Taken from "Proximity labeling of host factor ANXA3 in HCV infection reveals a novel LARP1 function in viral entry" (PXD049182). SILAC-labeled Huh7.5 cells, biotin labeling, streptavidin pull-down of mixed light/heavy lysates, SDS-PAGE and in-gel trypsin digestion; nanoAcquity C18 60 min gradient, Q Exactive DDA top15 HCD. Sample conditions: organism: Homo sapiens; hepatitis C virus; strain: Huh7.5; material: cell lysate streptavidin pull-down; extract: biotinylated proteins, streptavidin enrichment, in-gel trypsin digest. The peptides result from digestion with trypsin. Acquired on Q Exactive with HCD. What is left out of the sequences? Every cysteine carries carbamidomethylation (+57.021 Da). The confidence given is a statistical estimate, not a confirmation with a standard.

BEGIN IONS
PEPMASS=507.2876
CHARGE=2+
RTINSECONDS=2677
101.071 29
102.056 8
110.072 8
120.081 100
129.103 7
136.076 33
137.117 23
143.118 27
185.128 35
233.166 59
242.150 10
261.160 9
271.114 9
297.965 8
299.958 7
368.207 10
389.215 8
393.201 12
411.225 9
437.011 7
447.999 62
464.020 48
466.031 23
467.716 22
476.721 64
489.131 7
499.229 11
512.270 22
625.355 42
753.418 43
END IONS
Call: FLQLTPER(+10)
Match confidence: very high, 99%
Formula: C40[13C]6H74N8[15N]4O13
Share of listed intensity explained: 50%
Source protein: Copper chaperone for superoxide dismutase (CCS, O14618)
Neutral mass: 1012.561 Da
Matched peaks: 185.128 y1 | 411.225 y3 | 512.270 y4 | 625.355 y5 | 753.418 y6 | 261.160 b2 | 389.215 b3 | 368.207 y6-H2O(2+) | 233.166 a2 | 242.150 internal LQ | 101.071 immonium Q | 102.056 immonium E | 120.081 immonium F